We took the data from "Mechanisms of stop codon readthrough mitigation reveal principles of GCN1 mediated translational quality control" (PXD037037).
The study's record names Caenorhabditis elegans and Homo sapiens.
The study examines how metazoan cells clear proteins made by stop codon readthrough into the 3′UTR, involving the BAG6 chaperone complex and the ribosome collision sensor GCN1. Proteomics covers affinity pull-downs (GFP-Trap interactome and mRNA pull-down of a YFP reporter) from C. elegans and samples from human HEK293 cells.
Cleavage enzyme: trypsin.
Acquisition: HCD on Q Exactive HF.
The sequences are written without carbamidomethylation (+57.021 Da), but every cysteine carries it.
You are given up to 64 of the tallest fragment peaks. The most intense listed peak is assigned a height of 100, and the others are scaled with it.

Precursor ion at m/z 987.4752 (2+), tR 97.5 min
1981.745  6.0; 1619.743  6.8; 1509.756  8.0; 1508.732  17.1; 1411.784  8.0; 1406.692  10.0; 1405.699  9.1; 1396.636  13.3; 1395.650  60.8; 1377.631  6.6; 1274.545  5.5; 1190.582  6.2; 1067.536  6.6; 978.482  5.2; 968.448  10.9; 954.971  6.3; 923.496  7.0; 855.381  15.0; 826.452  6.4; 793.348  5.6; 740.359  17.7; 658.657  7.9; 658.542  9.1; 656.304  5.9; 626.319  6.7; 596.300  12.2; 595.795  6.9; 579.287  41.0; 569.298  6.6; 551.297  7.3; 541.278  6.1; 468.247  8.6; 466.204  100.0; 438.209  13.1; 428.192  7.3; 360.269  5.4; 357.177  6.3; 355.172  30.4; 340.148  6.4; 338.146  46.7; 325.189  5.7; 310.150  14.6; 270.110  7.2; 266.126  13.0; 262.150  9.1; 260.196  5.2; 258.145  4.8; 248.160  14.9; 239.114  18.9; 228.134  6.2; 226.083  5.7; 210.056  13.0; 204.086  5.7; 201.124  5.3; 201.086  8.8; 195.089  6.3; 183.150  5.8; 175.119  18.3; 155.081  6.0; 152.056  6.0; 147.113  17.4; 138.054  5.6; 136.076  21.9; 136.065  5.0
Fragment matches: 136.076 Y immonium; 147.113 y1; 201.086 b2; 248.160 y2; 266.126 internal HQ; 310.150 a3; 338.146 b3; 438.209 a4; 466.204 b4; 468.247 y4; 541.278 internal PACVI; 551.297 a5; 569.298 y5; 579.287 b5; 626.319 y6; 656.304 internal PACVID; 740.359 y7; 855.381 y8; 978.482 parent-H2O++; 1067.536 y10; 1377.631 y13-H2O; 1395.650 y13; 1508.732 y14; 1619.743 y15-NH3
Best candidate: [Acetyl]-SAHQLPACVIDNGTGYTK (high, 99%)
Modifications: acetylation on the N-terminus
Monoisotopic mass: 1972.9313 Da
Bond coverage: 12 of 17
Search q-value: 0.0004
Protein match: Actin-related protein 3 (arx-1, Q9N4I0)
Species: Caenorhabditis elegans
Order taken from the database: S1-A2, P6-C8, V9-I10, G15-Y16